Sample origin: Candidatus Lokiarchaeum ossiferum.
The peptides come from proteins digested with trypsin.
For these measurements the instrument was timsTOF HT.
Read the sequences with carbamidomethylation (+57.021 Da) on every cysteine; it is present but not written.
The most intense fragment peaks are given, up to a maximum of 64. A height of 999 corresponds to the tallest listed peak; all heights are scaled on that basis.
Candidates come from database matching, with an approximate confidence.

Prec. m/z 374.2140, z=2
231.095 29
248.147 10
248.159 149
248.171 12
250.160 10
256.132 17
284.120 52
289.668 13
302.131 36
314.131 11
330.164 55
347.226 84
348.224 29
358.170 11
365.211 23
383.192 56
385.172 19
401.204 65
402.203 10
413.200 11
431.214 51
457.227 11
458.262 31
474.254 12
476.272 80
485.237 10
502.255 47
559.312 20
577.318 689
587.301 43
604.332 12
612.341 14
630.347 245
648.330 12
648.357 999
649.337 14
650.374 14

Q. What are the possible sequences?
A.
1) VATEVTK: 99%

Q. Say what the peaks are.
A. 248.16 -> y2, 347.23 -> y3, 476.27 -> y4, 577.32 -> y5, 648.36 -> y6, 401.20 -> b4, 458.26 -> y4-H2O, 559.31 -> y5-H2O, 630.35 -> y6-H2O, 383.19 -> b4-H2O, 365.21 -> precursor-H2O++, 330.16 -> internal-TEV, 431.21 -> internal-TEVT

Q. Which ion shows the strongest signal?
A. mz=648.357; ion=y6; description=the last 6 residues (ATEVTK), charge 1+